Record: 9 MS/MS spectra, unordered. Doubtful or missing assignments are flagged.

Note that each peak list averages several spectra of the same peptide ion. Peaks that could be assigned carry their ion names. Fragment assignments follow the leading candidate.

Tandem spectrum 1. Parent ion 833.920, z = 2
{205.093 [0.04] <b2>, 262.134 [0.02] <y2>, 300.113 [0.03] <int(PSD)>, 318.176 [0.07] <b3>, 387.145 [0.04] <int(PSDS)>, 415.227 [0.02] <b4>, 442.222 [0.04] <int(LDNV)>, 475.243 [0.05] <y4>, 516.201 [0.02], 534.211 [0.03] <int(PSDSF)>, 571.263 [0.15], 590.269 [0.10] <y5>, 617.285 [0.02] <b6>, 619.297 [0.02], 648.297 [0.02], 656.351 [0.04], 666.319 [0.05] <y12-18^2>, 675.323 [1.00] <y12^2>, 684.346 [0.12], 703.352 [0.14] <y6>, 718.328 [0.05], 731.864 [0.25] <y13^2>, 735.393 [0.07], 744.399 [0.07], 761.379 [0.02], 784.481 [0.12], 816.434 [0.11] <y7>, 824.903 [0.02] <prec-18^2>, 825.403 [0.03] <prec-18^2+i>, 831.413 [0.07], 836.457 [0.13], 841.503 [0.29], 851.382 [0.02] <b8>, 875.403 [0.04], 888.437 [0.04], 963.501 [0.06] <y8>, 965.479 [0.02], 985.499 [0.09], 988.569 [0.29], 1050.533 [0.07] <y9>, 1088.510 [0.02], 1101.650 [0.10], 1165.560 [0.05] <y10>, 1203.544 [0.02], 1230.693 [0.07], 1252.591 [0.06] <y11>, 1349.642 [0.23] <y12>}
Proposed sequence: GFLPSDSFLLDNVDK
Match confidence: confident

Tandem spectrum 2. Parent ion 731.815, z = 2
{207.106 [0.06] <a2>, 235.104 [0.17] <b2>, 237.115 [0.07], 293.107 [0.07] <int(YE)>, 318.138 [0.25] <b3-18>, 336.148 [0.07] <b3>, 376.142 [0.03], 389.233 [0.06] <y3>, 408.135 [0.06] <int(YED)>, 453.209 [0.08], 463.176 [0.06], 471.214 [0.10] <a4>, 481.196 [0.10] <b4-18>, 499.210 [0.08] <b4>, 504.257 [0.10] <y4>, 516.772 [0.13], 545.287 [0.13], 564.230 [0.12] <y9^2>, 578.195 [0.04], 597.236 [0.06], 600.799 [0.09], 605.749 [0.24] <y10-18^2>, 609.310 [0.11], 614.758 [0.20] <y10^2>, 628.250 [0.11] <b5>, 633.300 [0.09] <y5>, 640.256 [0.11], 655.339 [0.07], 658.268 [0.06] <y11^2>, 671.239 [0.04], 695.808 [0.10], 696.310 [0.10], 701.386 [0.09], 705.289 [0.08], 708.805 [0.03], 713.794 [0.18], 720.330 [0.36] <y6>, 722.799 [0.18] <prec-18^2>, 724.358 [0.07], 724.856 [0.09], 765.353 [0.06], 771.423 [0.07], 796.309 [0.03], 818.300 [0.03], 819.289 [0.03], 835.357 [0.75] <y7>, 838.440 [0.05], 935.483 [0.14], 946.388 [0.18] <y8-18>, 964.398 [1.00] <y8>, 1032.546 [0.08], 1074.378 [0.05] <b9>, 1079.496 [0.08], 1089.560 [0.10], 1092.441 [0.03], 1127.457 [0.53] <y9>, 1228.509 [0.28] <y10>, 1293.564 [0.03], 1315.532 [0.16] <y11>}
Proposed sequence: FSTYEDSEDLEK
Match confidence: confident

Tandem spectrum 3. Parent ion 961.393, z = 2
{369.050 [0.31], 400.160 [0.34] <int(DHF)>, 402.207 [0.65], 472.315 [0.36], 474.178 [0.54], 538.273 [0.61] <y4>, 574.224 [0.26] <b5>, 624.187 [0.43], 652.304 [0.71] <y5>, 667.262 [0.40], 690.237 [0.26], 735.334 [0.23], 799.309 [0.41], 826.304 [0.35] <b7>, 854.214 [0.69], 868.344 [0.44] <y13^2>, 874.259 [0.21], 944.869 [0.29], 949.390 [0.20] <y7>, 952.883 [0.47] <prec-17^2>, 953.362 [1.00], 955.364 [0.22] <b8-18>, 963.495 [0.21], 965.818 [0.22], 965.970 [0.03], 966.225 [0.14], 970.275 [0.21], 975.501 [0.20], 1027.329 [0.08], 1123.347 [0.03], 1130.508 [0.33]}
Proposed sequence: GESNWDHFC(cam)HNHPER
Match confidence: probable

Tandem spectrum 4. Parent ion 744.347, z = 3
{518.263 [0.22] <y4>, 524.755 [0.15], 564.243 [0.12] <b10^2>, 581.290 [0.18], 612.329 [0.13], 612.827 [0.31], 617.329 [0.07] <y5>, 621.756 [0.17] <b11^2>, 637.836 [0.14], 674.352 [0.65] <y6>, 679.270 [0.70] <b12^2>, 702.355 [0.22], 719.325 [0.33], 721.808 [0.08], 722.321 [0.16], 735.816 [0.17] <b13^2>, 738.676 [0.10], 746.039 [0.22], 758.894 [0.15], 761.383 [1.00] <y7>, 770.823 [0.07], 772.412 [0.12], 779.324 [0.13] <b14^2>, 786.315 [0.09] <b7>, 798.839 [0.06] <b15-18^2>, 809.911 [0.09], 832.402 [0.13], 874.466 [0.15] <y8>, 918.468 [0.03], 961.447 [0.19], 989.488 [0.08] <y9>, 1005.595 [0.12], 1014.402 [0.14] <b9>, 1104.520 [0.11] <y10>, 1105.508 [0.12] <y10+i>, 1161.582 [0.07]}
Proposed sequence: GPFMEHSPMLDDISGVANWK
Match confidence: probable

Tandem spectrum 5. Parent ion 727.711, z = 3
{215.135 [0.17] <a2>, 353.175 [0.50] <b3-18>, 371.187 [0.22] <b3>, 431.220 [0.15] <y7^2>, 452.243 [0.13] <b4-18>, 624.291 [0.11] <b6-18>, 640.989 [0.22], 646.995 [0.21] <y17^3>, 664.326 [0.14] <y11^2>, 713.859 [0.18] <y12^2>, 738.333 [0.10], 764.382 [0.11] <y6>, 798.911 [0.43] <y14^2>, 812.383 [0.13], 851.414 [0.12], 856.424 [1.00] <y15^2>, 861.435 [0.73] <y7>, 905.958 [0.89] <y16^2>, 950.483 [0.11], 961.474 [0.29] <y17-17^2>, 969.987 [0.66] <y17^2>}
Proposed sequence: EIQVDGLVTHDIPFNEINK
Match confidence: probable

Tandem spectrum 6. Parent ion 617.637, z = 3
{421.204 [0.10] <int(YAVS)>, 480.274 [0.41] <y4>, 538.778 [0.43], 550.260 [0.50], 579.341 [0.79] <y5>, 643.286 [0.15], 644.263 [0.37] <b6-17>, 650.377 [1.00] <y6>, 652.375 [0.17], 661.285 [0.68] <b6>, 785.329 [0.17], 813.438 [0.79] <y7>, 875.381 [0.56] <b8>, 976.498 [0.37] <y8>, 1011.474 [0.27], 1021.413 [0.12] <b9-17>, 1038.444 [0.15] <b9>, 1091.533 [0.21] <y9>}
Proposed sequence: FGVDNQVDYYAVSFVK
Match confidence: probable

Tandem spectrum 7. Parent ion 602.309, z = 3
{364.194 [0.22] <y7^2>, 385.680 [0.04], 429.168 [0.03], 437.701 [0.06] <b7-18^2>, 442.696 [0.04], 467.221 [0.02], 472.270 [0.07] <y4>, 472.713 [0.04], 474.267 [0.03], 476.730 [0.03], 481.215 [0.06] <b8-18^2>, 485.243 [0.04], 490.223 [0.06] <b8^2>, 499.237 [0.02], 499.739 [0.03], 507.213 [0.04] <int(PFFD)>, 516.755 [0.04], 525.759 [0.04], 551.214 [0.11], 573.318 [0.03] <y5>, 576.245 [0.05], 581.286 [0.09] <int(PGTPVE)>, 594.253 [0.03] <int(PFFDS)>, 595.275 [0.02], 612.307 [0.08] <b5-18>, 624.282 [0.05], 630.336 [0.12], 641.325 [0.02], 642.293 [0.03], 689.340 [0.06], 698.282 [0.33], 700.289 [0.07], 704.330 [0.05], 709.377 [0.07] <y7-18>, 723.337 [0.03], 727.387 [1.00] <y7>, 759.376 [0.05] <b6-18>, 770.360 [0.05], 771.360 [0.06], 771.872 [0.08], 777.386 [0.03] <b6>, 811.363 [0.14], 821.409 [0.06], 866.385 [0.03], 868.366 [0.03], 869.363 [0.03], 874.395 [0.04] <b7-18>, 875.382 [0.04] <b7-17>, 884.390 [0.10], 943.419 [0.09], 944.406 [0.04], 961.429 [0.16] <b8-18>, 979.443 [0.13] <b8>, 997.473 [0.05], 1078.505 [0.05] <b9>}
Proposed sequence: EQKPFFDSVPGTPVEK
Match confidence: probable

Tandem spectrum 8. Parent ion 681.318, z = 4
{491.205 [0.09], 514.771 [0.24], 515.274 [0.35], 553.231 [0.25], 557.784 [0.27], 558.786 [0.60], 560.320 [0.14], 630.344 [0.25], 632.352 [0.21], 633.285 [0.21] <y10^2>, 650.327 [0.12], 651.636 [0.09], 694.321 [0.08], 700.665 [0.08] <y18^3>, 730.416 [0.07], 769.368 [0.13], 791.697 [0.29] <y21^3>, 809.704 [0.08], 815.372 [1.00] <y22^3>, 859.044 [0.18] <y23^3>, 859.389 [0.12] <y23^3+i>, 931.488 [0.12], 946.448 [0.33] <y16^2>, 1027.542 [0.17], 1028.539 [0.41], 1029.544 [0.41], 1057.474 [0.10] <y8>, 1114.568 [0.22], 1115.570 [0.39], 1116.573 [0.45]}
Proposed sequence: FMAGESAHPESTLVHAHMDALWER
Match confidence: probable

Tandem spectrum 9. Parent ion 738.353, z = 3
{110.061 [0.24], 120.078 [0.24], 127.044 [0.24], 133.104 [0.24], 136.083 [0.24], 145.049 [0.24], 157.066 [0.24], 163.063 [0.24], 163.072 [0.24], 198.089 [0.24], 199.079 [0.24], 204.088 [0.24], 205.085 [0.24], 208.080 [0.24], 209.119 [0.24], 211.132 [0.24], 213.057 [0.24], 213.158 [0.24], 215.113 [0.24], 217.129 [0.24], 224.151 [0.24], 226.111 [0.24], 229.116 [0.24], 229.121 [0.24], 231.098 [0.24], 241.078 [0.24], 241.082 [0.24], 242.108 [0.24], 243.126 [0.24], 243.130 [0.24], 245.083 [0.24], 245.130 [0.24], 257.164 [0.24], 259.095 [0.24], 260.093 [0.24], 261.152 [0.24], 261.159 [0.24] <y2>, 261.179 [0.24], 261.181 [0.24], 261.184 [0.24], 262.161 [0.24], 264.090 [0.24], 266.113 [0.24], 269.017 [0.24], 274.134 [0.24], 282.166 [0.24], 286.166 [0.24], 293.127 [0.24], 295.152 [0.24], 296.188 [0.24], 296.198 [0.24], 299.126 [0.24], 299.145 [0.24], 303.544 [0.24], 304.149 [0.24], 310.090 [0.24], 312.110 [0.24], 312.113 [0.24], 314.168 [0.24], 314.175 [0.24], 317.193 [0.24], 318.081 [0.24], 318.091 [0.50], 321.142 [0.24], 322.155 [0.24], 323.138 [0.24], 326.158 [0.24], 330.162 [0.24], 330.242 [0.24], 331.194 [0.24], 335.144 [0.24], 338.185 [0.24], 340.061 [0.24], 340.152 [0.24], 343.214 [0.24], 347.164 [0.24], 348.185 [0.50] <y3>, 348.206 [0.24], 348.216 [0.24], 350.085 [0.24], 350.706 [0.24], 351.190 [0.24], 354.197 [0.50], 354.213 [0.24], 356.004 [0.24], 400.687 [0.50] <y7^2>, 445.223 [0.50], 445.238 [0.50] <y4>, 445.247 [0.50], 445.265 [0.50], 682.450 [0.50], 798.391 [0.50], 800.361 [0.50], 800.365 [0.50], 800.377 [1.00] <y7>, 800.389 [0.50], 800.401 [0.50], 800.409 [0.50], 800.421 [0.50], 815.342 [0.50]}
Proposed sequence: EASDDVVVLGVEEAPEEPSNK
Match confidence: possible

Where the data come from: The sample originates from Zea mays. Ions fragmented via CID.